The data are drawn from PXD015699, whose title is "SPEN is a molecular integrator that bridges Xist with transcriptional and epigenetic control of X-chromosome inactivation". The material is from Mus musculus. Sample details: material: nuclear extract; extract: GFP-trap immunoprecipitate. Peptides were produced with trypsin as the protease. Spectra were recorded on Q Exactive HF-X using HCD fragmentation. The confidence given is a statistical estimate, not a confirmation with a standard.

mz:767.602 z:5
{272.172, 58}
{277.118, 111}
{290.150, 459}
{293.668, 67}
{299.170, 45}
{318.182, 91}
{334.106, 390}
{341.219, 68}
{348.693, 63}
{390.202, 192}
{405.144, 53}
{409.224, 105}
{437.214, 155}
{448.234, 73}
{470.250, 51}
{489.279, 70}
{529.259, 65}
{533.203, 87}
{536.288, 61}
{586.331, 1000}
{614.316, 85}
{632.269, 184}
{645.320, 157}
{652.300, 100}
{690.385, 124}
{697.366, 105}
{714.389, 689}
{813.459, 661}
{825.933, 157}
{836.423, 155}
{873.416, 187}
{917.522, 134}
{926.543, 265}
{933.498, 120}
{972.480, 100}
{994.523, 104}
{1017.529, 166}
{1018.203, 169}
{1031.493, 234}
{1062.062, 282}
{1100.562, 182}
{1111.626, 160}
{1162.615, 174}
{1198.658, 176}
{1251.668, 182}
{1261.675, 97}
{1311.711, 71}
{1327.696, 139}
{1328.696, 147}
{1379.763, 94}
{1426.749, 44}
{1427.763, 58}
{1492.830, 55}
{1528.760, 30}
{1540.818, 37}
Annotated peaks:
  645.32 y6
  448.23 y8^2 +HI
  994.52 y9 +V
  1251.67 y12 +GIS
  1379.76 y13 +K
  690.39 y13^2
  1492.83 y14 +I
  917.52 y17^2 +DLI
  1062.06 y20^2 +CGE
  1261.68 y24^2
  1017.53 y29^3
  290.15 b3 +AFA
  437.21 b4 +F
  536.29 b5 +V
  409.22 a4
  299.17 internal VAQ
  318.18 internal AFV
Assignment: AFAFVTFADDKVAQSLCGEDLIIKGISVHISNAEPK
Confidence: 90%
Next best: none
Modified residues: none
Chemical formula: C173H273N43O53S
Intensity explained: 26%
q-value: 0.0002
Protein match: TAR DNA-binding protein 43 (Tardbp, Q921F2)
Position in protein: 228-263
Protein's organism: Mus musculus
Neutral mass: 3832.974 Da
Residues whose order the peaks leave open: A1-A3, T6-F7, A8-V12, A13-L16, C17-E19, D20-I22, G25-S27, H29-I30, S31-K36